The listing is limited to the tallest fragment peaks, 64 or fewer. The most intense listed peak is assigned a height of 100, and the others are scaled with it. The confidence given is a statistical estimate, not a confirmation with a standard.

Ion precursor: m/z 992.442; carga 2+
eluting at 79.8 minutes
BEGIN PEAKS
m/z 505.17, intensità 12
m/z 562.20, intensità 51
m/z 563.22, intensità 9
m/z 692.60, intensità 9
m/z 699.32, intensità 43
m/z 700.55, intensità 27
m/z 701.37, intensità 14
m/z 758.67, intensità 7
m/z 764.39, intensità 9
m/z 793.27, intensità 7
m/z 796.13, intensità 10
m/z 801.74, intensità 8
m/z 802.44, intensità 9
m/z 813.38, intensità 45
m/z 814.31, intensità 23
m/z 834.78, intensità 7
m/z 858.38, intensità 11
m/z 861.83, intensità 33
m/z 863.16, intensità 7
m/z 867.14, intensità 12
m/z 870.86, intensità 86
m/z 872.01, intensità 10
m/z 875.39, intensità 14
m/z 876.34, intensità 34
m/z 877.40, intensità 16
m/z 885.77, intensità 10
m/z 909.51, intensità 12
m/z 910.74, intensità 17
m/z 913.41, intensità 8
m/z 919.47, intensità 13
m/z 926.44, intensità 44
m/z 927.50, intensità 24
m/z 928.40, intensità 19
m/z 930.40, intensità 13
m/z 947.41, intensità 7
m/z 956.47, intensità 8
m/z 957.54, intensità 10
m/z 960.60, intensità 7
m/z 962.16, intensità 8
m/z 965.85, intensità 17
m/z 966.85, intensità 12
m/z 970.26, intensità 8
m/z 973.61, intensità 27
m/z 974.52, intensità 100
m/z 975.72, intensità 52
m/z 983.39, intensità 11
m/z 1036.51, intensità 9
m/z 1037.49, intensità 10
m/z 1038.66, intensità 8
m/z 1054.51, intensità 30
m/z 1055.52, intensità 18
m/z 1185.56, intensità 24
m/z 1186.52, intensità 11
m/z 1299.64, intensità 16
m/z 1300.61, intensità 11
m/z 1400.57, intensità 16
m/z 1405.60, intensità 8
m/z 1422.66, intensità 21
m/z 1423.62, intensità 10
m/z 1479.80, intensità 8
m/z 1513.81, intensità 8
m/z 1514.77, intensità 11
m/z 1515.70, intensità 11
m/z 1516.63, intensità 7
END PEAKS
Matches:
#1 FSFSDTNMQLNHGGWSR (99%)
Chemical formula: C86H122N26O27S
Theoretical neutral mass: 1982.8693 Da
Explained intensity: 48%
Cleavages seen: 13 of 16
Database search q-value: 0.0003
Taxon: Thermaerobacillus caldiproteolyticus
Measured neutral mass: 1982.869 Da
Residues the ladder does not order: F1-S2, G14-W15, S16-R17
Peak annotations: {"562.20": "y5", "813.38": "y7", "926.44": "y8", "699.32": "y6", "861.83": "b15^2", "1054.51": "y9", "927.50": "y8+i", "1185.56": "y10", "814.31": "y7+i", "1422.66": "b12", "1055.52": "y9+i", "1400.57": "y12", "1299.64": "y11", "875.39": "y15^2", "930.40": "b8", "505.17": "y4", "983.39": "precursor-H2O^2", "1515.70": "y13", "1186.52": "y10+i", "1300.61": "y11+i", "1037.49": "y9-NH3", "1423.62": "b12+i", "563.22": "y5+i", "1036.51": "y9-H2O", "913.41": "b8-NH3", "801.74": "y14^2", "1405.60": "b12-NH3", "1479.80": "b13", "1038.66": "y9-NH3+i", "758.67": "y13^2", "1516.63": "y13+i"}

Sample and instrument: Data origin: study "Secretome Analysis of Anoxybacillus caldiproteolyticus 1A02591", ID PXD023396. The sample comes from Thermaerobacillus caldiproteolyticus. Sample conditions: strain: 1A02591; material: culture supernatant (secretome); medium: casein medium (0.3% casein, 0.2% yeast extract, artificial seawater, pH 7.5); time: 12 h growth at 55°C; extract: TCA/acetone precipitated proteins, trypsin digest; genome: JAEILW000000000. Digest: trypsin. Fragmentation by CID; spectra measured on LTQ Orbitrap Elite. MS2 resolution: low (0.5 m/z tolerance).